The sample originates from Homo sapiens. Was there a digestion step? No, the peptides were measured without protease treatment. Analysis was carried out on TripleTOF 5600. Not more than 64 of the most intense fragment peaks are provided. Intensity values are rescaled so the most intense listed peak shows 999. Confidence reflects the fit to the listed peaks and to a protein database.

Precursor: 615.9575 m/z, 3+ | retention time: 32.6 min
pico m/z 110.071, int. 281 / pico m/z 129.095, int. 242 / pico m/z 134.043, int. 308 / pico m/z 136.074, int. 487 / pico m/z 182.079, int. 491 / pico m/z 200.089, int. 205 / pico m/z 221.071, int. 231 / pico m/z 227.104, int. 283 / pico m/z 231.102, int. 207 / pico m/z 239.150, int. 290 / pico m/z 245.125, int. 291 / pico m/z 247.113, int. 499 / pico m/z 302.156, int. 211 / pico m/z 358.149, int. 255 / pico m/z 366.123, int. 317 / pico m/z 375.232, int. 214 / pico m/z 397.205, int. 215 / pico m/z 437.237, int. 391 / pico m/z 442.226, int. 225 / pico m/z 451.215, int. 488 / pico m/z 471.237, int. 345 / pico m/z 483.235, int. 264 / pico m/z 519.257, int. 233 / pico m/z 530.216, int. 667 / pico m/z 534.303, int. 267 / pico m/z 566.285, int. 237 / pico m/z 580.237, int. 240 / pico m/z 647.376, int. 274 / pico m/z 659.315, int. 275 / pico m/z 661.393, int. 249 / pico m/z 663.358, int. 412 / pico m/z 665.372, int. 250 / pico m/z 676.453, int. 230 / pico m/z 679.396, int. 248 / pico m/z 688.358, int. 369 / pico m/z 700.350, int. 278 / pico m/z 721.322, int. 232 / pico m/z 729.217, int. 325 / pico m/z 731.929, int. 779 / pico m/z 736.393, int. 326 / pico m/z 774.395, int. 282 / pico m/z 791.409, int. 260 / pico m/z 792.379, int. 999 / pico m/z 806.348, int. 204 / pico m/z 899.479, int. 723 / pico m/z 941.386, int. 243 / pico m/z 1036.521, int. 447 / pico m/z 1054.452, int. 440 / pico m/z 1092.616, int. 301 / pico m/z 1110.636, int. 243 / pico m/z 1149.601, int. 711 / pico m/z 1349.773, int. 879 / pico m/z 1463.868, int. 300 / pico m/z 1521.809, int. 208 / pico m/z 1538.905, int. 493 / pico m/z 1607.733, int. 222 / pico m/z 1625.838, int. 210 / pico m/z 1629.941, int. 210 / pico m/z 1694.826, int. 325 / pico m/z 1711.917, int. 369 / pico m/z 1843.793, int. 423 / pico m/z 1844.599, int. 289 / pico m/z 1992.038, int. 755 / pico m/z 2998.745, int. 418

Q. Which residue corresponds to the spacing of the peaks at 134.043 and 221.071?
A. The spacing comes out at 87.028. That corresponds to serine (S), residue mass 87.032.

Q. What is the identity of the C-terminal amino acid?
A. Aspartate (D).

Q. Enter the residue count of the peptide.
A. 16 residues.

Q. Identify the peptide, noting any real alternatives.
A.
- PEPPLEELGYHIYSSD, 99%

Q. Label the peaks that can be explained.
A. 110.07 is imm. H | 134.04 is y1 | 136.07 is imm. Y | 221.07 is y2 | 227.10 is b2 | 358.15 is int(GYH) | 437.24 is int(EPPL) | 451.22 is int(IYSS) | 471.24 is int(LGYH) | 534.30 is b5 | 566.29 is int(PPLEE) | 663.36 is b6 | 688.36 is b12++ | 721.32 is y6 | 774.40 is b7-H2O | 792.38 is b7 | 941.39 is y8 | 1036.52 is y9-H2O | 1054.45 is y9 | 1607.73 is b14-H2O | 1625.84 is b14 | 1694.83 is b15-H2O